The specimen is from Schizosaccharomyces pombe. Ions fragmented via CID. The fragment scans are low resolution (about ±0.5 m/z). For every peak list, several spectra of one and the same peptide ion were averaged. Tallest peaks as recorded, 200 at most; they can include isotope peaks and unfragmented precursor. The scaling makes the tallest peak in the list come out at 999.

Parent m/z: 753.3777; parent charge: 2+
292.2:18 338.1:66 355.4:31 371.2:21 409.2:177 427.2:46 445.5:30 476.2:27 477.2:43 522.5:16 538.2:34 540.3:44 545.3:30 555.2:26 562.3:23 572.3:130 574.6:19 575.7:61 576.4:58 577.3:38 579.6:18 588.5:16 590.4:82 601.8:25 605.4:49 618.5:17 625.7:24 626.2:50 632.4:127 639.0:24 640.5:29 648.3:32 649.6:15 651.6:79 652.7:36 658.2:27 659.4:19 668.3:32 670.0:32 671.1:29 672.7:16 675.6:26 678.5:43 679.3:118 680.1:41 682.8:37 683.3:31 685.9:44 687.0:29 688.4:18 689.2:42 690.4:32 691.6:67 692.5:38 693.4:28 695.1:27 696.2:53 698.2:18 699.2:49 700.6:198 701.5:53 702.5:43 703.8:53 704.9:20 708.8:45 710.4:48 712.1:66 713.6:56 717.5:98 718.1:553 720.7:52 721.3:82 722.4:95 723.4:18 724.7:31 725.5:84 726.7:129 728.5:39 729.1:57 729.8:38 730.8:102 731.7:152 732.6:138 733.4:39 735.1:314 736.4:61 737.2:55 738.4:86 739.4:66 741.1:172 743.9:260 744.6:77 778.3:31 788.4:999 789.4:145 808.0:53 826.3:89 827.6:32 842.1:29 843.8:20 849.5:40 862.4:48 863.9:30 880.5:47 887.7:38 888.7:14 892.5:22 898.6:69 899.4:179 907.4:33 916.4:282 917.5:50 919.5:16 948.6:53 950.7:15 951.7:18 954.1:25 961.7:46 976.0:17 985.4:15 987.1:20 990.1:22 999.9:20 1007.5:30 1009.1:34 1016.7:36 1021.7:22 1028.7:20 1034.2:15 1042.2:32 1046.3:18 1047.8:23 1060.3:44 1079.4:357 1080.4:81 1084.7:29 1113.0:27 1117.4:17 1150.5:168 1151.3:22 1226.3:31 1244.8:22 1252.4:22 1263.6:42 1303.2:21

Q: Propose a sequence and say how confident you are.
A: ELLAYQPDSLDGGK
Probability: 0.99

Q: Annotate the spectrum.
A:
788.4,y8+
718.1,b6+
1079.4,y10+
916.4,y9+
899.4,y9-NH3+
409.2,b4-H2O+
1150.5,y11+
789.4,y8+ isotope
572.3,b5-H2O+
632.4,y12++
590.4,b5+
1080.4,y10+ isotope
338.1,b3-H2O+
576.4,y6+
917.5,y9+ isotope
427.2,b4+
1263.6,y12+
562.3,a5+
1151.3,y11+ isotope

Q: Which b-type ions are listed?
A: b4, b5 and b6.